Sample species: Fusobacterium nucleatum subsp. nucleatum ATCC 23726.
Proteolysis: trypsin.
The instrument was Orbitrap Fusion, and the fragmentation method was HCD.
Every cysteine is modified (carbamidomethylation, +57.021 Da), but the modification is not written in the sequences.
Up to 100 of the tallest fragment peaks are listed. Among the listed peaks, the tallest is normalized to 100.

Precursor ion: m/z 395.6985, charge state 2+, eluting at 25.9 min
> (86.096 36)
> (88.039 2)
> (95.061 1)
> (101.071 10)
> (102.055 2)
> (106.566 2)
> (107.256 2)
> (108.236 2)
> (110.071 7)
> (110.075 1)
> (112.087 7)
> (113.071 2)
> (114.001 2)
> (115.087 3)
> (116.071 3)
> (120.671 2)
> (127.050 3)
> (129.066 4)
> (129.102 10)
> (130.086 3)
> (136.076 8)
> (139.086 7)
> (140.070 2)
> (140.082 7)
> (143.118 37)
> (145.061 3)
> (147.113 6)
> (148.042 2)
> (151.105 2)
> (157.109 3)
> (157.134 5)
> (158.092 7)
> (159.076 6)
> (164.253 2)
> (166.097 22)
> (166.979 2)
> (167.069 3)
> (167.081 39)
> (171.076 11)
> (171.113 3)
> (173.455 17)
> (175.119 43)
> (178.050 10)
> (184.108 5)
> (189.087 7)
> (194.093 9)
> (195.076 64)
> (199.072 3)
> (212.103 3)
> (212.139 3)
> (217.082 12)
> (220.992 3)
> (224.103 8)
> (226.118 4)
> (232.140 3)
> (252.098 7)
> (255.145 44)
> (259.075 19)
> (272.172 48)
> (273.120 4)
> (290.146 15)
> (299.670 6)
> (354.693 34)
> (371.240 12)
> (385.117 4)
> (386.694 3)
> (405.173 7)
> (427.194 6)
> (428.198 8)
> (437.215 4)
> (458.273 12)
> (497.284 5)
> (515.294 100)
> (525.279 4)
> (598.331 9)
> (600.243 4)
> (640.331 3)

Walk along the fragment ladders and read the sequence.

Precursor at m/z 395.6985 and 2+, hence neutral mass 789.382 Da.

The y series is read from the C-terminus and starts from water plus a proton (19.018):
y1 175.119: +156.101 = R
y2 272.172: +97.053 = P
y3 371.240: +99.068 = V
y4 458.273: +87.033 = S
y5 515.294: +57.021 = G
Gap from the last y ion to MH+: 275.10 = a gap (could be M(+15.99) + Q, in either order)

That gives <gap 275.10>GSVPR; these steps do not settle the rest.

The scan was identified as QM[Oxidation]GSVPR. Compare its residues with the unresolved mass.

QM[Oxidation] accounts for the 275.10 gap (calc. 275.094).
Peptide mass: 789.380 Da (calculated).

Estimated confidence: secure
Peak assignments: 101.071 (a1); 112.087 (immonium R-NH3); 157.109 (y1-H2O); 158.092 (y1-NH3); 175.119 (y1); 212.103 (b2-CH4SO); 255.145 (y2-NH3); 259.075 (b2-NH3); 272.172 (y2); 371.240 (y3); 386.694 (parent-H2O(2+)); 458.273 (y4); 497.284 (y5-H2O); 515.294 (y5); 598.331 (y6-CH4SO)